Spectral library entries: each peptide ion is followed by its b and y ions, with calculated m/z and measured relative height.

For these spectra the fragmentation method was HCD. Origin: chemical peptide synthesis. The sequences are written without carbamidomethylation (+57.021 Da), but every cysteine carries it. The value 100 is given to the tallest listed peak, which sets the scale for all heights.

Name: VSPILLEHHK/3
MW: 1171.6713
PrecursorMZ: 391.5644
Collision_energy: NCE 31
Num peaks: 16
147.113 13 y1
187.108 42 b2
211.119 3 y3²⁺
284.172 36 y2
332.182 4 y5²⁺
388.724 17 y6²⁺
421.231 27 y3
445.261 13 b8²⁺
445.266 13 y7²⁺
493.793 33 y8²⁺
537.309 8 y9²⁺
550.273 25 y4
663.357 58 y5
776.441 100 y6
889.514 26 b8
889.525 26 y7

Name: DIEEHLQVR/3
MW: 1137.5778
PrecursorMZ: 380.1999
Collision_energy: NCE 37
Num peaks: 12
175.119 40 y1
229.118 3 b2
258.169 2 y4²⁺
274.187 20 y2
326.698 43 y5²⁺
391.219 2 y6²⁺
402.246 63 y3
455.741 1 y7²⁺
515.330 100 y4
652.389 21 y5
781.432 3 y6
910.474 1 y7

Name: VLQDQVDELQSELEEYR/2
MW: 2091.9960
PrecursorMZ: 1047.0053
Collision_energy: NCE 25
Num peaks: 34
175.119 15 y1
213.160 16 b2
338.182 23 y2
341.218 18 b3
456.245 17 b4
467.225 29 y3
584.304 28 b5
596.267 35 y4
683.372 29 b6
709.352 27 y5
798.399 11 b7
819.386 2 y13²⁺
838.394 15 y6
876.900 1 y14²⁺
925.426 71 y7
927.442 19 b8
940.929 32 y15²⁺
997.471 9 y16²⁺
1040.526 24 b9
1053.485 63 y8
1166.569 42 y9
1168.584 15 b10
1255.616 5 b11
1295.611 25 y10
1384.659 6 b12
1410.638 100 y11
1497.743 6 b13
1509.707 39 y12
1626.786 4 b14
1637.765 13 y13
1752.792 29 y14
1755.828 4 b15
1880.851 3 y15
1918.892 2 b16

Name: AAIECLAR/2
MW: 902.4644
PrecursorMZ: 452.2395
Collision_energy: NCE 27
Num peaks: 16
143.081 16 b2
175.119 5 y1
246.156 7 y2
256.166 8 b3
260.139 1 y4²⁺
324.660 2 y5²⁺
359.240 8 y3
381.202 23 y6²⁺
385.208 2 b4
416.721 3 y7²⁺
519.271 56 y4
545.239 1 b5
648.313 100 y5
658.323 1 b6
761.397 49 y6
832.435 7 y7

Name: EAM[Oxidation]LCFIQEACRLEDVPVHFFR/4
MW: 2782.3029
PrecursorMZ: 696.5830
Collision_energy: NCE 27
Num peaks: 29
175.119 6 y1
201.087 7 b2
303.661 12 y4²⁺
348.122 22 b3
401.722 51 y6²⁺
451.256 80 y7²⁺
461.206 6 b4
469.256 8 y3
508.769 4 y8²⁺
525.601 4 y12³⁺
549.280 10 y13³⁺
573.291 3 y9²⁺
592.295 15 y14³⁺
606.315 13 y4
634.981 39 y15³⁺
672.676 51 y16³⁺
705.383 7 y5
721.698 70 y17³⁺
775.042 100 y18³⁺
787.898 8 y12²⁺
802.436 38 y6
812.737 38 y19³⁺
823.417 17 y13²⁺
861.748 8 y20³⁺
887.938 21 y14²⁺
951.968 46 y15²⁺
1008.510 24 y16²⁺
1016.531 4 y8
1082.044 11 y17²⁺

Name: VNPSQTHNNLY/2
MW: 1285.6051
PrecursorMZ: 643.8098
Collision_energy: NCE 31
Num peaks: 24
182.081 30 y1
214.119 100 b2
295.165 12 y2
311.171 1 b3
398.203 2 b4
439.709 1 b8²⁺
445.212 1 y7²⁺
488.728 3 y8²⁺
496.731 4 b9²⁺
523.251 8 y4
526.262 1 b5
537.254 66 y9²⁺
553.273 2 b10²⁺
594.276 2 y10²⁺
660.310 14 y5
761.358 12 y6
764.369 1 b7
878.411 1 b8
889.416 5 y7
976.448 14 y8
992.454 4 b9
1073.501 57 y9
1105.538 2 b10
1187.544 2 y10

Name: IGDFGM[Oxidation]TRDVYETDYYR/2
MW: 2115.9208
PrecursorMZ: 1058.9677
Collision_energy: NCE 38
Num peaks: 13
175.119 55 y1
286.140 23 b3
338.182 12 y2
501.246 100 y3
690.315 23 y10²⁺
717.320 16 y5
740.839 15 y11²⁺
846.363 11 y6
1009.426 28 y7
1009.441 28 b9
1108.495 22 y8
1108.509 22 b10
1223.521 17 y9

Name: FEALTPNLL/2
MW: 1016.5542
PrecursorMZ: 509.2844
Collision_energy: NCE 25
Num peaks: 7
132.102 52 y1
245.186 43 y2
348.155 42 b3
456.282 45 y4
557.329 42 y5
562.287 53 b5
773.383 100 b7